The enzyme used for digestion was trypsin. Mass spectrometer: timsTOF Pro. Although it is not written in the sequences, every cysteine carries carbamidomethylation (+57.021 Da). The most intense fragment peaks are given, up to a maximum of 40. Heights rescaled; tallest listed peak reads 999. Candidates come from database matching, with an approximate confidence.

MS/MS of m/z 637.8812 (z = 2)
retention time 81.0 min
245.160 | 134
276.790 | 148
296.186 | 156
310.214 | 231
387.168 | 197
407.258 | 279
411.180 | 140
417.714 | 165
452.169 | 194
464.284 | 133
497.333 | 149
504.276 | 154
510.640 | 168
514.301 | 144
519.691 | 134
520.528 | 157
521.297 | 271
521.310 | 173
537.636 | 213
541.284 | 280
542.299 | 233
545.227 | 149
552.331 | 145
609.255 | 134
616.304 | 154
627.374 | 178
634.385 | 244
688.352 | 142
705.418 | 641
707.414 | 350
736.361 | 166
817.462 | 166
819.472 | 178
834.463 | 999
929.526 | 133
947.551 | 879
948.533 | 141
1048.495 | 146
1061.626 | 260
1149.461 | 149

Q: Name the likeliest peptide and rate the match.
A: LTLIEAINLFK
Estimated probability: 99%

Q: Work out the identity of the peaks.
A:
m/z 310.214: b3-18
m/z 407.258: y3
m/z 504.276: y4-17
m/z 521.310: y4
m/z 552.331: b5-18
m/z 634.385: y5
m/z 705.418: y6
m/z 834.463: y7
m/z 929.526: y8-18
m/z 947.551: y8

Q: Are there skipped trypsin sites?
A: Missed sites: 0.

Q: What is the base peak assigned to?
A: m/z 834.463 is identified as y7, representing the last 7 residues (EAINLFK), charge 1+.

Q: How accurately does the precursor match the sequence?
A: By calculation the m/z is 637.8896, which means an error of -13.1 ppm.

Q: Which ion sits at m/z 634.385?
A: Ion y5 is the peak at m/z 634.385: the last 5 residues (INLFK), charge 1+.